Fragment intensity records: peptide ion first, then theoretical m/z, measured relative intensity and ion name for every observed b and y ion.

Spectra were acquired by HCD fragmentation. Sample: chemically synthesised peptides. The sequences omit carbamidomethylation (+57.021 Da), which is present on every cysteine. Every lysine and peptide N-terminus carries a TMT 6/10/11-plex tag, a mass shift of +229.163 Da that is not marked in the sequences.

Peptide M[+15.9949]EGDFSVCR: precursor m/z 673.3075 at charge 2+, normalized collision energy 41
[175.12, 440] [y1] [335.15, 100] [y2] [377.21, 30] [b1] [434.22, 70] [y3] [506.25, 20] [b2] [521.25, 70] [y4] [668.32, 1000] [y5] [678.30, 120] [b4] [783.35, 60] [y6] [825.37, 40] [b5]
[840.37, 300] [y7] [912.40, 60] [b6] [969.41, 220] [y8]

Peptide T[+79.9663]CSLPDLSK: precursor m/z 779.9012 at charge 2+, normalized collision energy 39
[376.28, 450] [y1] [394.74, 30] [y5^2] [411.18, 120] [b1] [463.31, 240] [y2] [576.39, 600] [y3] [658.25, 40] [b3] [788.47, 1000] [y5] [901.56, 100] [y6] [983.41, 30] [b6] [988.59, 70] [y7]
[1148.62, 100] [y8]

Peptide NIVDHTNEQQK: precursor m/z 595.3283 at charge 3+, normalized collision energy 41
[344.21, 220] [b1] [376.28, 410] [y1] [404.73, 190] [b5^2] [457.30, 330] [b2] [504.33, 260] [y2] [512.27, 60] [b7^2] [556.37, 240] [b3] [632.39, 120] [y3] [671.39, 1000] [b4] [761.44, 100] [y4]
[875.48, 160] [y5] [976.53, 80] [y6]

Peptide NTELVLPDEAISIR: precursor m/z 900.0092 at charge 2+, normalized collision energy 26
[175.12, 210] [y1] [288.20, 20] [y2] [344.21, 200] [b1] [375.24, 40] [y3] [445.26, 110] [b2] [488.32, 20] [y4] [559.36, 160] [y5] [574.30, 310] [b3] [687.39, 290] [b4] [688.40, 480] [y6]
[786.46, 460] [b5] [803.43, 20] [y7] [899.54, 1000] [b6]

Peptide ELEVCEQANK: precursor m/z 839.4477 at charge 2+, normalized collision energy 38
[359.21, 910] [b1] [376.28, 410] [y1] [472.30, 420] [b2] [490.32, 340] [y2] [561.36, 300] [y3] [601.34, 1000] [b3] [689.41, 200] [y4] [700.41, 350] [b4] [818.46, 120] [y5] [860.44, 170] [b5]
[978.49, 230] [y6] [989.48, 200] [b6] [1077.56, 120] [y7] [1117.54, 160] [b7] [1188.58, 110] [b8] [1206.60, 100] [y8] [1302.62, 70] [b9] [1319.68, 70] [y9]

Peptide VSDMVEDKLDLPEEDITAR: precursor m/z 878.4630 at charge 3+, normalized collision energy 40
[175.12, 790] [y1] [246.16, 110] [y2] [329.24, 430] [b1] [347.20, 120] [y3] [416.27, 180] [b2] [460.29, 1000] [y4] [531.30, 930] [b3] [575.31, 240] [y5] [636.33, 80] [y11^2] [662.34, 400] [b4]
[681.87, 140] [b8^2] [704.36, 230] [y6] [738.41, 80] [b9^2] [761.41, 240] [b5] [795.93, 850] [b10^2] [814.96, 210] [y12^2] [833.40, 60] [y7] [852.47, 200] [b11^2] [890.45, 170] [b6] [930.45, 460] [y8]
[965.52, 60] [b13^2] [1005.48, 410] [b7] [1043.54, 810] [y9] [1052.05, 70] [y16^2] [1087.55, 120] [b15^2] [1158.56, 140] [y10] [1271.65, 110] [y11]

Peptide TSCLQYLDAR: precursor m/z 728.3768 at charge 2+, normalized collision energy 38
[175.12, 170] [y1] [246.16, 1000] [y2] [331.22, 80] [b1] [361.18, 20] [y3] [418.25, 50] [b2] [474.27, 10] [y4] [578.28, 130] [b3] [637.33, 30] [y5] [691.36, 100] [b4] [765.39, 30] [y6]
[819.42, 190] [b5] [878.47, 20] [y7] [982.49, 80] [b6] [1038.50, 20] [y8] [1095.57, 30] [b7] [1125.54, 50] [y9] [1210.60, 140] [b8] [1281.63, 30] [b9]

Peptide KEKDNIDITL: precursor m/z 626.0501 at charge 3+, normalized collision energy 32
[132.10, 133] [y1] [233.15, 533] [y2] [594.88, 333] [b4^2] [651.90, 67] [b5^2] [688.39, 67] [y6] [708.44, 67] [b6^2] [765.96, 1000] [b7^2] [822.50, 400] [b8^2] [873.02, 133] [b9^2]

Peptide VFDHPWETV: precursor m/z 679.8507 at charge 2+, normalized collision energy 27
[110.07, 20] [Imm-H] [219.13, 40] [y2] [329.24, 30] [b1] [348.18, 20] [y3] [364.70, 120] [b4^2] [413.23, 40] [b5^2] [506.27, 330] [b6^2] [534.26, 20] [y4] [570.79, 1000] [b7^2] [591.33, 180] [b3]
[621.31, 350] [b8^2] [631.31, 400] [y5] [728.39, 720] [b4] [768.37, 20] [y6] [1011.52, 20] [b6]

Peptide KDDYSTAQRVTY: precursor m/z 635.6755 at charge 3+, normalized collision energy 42
[182.08, 110] [y1] [283.13, 100] [y2] [294.22, 40] [b1^2] [351.73, 400] [b2^2] [409.24, 1000] [b3^2] [490.78, 80] [b4^2] [534.29, 160] [b5^2] [538.30, 40] [y4] [584.82, 220] [b6^2] [620.33, 180] [b7^2]
[666.36, 40] [y5] [684.36, 150] [b8^2] [702.46, 10] [b2] [737.39, 50] [y6] [762.41, 40] [b9^2] [817.48, 30] [b3] [838.44, 60] [y7] [925.47, 130] [y8] [1088.54, 190] [y9] [1203.56, 70] [y10]
[1239.66, 10] [b7] [1318.59, 30] [y11]

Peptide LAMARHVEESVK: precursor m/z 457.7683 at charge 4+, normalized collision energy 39
[238.18, 10] [y2^2] [303.85, 50] [b6^3] [343.25, 70] [b1] [376.28, 1000] [y1] [379.88, 70] [b8^3] [386.74, 270] [b5^2] [414.29, 70] [b2] [422.90, 30] [b9^3] [451.91, 10] [b10^3] [455.27, 460] [b6^2]
[475.34, 200] [y2] [504.80, 170] [b7^2] [545.33, 30] [b3] [562.38, 140] [y3] [569.32, 210] [b8^2] [616.37, 20] [b4] [633.84, 150] [b9^2] [677.36, 50] [b10^2] [691.42, 40] [y4] [772.47, 30] [b5]